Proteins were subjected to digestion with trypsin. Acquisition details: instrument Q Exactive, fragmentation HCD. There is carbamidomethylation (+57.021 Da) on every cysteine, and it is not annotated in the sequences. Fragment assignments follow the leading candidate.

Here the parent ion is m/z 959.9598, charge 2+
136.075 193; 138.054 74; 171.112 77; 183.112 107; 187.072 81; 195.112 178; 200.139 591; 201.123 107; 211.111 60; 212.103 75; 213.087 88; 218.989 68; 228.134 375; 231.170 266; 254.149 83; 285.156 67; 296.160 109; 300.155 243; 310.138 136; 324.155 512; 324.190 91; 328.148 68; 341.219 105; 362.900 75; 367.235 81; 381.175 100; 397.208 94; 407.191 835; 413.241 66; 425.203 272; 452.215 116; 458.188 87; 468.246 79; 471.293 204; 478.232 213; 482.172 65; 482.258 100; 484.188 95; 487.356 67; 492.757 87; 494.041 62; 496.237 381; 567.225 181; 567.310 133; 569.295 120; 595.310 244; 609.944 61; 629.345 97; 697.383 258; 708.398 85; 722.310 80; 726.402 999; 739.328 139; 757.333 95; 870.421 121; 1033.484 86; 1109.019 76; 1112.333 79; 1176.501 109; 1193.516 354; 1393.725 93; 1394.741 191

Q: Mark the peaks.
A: 231.17: y2 | 629.35: y6 | 726.40: y7 | 187.07: b2 | 300.16: b3 | 413.24: b4 | 757.33: b7 | 870.42: b8 | 1033.48: b9 | 1193.52: b10 | 708.40: y7-H2O | 739.33: b7-H2O | 310.14: int PET-H2O | 324.16: int PPE | 328.15: int PET | 341.22: int ILN | 425.20: int PPET | 458.19: int LNDD | 484.19: int CPPE | 496.24: int PPETA | 595.31: int PPETAV | 136.08: imm. Y

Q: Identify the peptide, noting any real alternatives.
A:
- EGILNDDIYCPPETAVL (confidence 99%)

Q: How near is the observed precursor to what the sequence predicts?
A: Taking 959.9588 as the calculated m/z, the error equals +1.1 ppm.

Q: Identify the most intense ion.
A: Peak m/z 726.402 -> y7: the last 7 residues (PPETAVL), charge 1+.